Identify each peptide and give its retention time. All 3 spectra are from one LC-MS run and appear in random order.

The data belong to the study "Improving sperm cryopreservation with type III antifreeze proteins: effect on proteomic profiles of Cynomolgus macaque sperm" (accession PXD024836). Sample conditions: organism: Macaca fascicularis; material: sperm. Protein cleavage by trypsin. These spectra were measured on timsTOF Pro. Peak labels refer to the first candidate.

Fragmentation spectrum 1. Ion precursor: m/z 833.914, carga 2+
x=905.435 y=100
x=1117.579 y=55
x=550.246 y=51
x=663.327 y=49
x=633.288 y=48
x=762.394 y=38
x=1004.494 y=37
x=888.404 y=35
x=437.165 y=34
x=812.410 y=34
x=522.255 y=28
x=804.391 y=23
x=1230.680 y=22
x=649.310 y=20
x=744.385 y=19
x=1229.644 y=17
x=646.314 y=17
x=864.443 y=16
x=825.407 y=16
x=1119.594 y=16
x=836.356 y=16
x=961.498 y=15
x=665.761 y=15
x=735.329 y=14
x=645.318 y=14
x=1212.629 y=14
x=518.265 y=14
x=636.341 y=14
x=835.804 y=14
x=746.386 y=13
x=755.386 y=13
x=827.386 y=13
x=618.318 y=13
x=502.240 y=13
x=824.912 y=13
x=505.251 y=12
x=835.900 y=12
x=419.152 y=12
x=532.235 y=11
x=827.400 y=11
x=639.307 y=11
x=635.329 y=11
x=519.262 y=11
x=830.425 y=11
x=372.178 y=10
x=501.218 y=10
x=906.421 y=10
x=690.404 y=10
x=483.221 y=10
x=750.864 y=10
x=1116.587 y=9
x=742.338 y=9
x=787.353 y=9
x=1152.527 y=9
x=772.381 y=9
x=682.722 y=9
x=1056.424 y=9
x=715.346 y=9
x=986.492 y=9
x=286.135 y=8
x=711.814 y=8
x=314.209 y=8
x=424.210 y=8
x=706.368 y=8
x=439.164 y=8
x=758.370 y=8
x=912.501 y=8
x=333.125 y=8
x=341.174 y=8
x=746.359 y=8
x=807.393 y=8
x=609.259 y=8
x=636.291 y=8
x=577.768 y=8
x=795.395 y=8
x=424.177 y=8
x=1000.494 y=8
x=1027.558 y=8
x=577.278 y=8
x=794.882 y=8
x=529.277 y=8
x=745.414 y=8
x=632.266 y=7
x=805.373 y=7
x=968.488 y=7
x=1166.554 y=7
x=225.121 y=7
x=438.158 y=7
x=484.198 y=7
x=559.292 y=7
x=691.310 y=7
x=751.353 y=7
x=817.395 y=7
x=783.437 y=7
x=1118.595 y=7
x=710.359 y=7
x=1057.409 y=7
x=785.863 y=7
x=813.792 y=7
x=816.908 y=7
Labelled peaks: {"y4": 518.27, "y5": 633.29, "y6": 804.39, "y7": 905.44, "y8": 1004.49, "y9": 1117.58, "y9++": 559.29, "y10": 1230.68, "b4": 437.17, "b5": 550.25, "b6": 663.33, "b7": 762.39, "y6-NH3": 787.35, "y7-NH3": 888.40, "y8-H2O": 986.49, "y12-NH3++": 746.39, "b4-H2O": 419.15, "b5-H2O": 532.24, "b6-H2O": 645.32, "b7-H2O": 744.39, "a6": 635.33, "prec-H2O++": 824.91, "prec-NH3++": 825.41}
Top candidate: GTYDILVTK(carb)DNQTR (90%)
Elution time: 33.7 minutes

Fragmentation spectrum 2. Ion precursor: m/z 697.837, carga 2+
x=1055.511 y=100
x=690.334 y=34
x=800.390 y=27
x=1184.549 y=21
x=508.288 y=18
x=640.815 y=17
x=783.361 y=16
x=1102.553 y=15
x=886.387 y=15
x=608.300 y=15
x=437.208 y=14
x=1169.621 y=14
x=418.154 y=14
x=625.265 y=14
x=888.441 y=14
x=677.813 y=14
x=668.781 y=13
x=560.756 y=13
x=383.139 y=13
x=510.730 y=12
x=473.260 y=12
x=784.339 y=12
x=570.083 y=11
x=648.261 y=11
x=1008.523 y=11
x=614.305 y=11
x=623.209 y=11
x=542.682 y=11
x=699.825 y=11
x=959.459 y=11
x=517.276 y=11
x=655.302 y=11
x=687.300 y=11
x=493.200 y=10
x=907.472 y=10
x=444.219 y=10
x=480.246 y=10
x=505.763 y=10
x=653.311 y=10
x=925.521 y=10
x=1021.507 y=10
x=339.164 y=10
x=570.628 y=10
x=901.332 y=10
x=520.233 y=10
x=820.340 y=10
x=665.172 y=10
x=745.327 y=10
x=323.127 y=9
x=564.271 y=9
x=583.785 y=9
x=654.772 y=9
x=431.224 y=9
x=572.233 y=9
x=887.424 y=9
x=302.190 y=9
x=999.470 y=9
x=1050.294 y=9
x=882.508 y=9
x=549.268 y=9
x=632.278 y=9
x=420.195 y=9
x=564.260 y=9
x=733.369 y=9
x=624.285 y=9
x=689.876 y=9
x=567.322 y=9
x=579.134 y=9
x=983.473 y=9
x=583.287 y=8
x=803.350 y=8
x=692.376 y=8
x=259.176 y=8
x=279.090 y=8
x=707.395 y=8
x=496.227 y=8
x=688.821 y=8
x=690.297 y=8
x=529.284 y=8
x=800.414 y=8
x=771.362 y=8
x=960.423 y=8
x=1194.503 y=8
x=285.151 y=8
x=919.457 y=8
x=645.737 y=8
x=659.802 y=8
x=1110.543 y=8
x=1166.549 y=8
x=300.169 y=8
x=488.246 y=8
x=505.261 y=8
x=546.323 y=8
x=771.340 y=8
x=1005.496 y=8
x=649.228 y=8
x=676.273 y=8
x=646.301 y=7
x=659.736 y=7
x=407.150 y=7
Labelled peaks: {"y6": 800.39, "y7": 887.42, "y7++": 444.22, "y9": 1055.51, "y11++": 640.82, "b4": 437.21, "y6-NH3": 783.36, "y10-NH3": 1166.55, "y10-H2O++": 583.29, "y10-NH3++": 583.79, "b3-NH3": 323.13, "prec-H2O++": 688.82}
Top candidate: NPQPASPWDNLR (99%)
Elution time: 31.0 minutes

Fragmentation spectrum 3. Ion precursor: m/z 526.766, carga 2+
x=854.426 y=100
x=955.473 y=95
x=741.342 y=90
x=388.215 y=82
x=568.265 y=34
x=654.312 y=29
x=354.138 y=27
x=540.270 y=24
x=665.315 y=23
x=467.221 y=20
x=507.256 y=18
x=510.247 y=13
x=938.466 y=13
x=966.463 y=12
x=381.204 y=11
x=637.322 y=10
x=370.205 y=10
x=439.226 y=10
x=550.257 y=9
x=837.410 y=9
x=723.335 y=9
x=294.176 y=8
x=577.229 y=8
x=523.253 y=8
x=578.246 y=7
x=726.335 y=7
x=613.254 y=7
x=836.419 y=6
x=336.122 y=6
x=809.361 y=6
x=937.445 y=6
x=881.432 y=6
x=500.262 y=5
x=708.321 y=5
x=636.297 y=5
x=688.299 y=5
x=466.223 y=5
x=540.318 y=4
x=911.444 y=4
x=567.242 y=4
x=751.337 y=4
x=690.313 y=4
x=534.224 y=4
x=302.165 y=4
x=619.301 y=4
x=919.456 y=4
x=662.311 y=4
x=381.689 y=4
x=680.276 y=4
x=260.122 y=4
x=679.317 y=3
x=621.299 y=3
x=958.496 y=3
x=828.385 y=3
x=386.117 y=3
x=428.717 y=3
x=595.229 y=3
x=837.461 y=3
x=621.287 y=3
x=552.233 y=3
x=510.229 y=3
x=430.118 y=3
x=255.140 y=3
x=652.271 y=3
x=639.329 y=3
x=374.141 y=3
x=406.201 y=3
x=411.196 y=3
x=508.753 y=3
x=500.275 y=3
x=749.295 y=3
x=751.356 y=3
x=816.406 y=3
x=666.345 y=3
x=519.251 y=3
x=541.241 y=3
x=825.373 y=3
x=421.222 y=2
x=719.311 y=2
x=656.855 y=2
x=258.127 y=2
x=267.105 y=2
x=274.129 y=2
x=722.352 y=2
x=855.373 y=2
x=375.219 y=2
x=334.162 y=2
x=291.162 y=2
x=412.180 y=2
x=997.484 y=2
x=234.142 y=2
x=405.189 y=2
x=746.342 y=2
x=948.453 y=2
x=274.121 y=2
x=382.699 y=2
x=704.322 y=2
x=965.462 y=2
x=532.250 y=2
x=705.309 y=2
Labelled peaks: {"y2": 234.14, "y3": 291.16, "y4": 388.22, "y6": 654.31, "y7": 741.34, "y8": 854.43, "y9": 955.47, "b6": 665.32, "b7++": 381.69, "y4-H2O": 370.21, "y5-H2O": 507.26, "y6-H2O": 636.30, "y7-H2O": 723.34, "y8-H2O": 836.42, "y8-NH3": 837.41, "b3-H2O": 294.18, "b4-H2O": 381.20, "b5-H2O": 510.25, "a6": 637.32, "internal EH": 267.11, "internal TIS": 302.17, "internal SEH": 354.14, "internal ISEH": 467.22}
Top candidate: PTISEHPGSK (99%)
Elution time: 5.5 minutes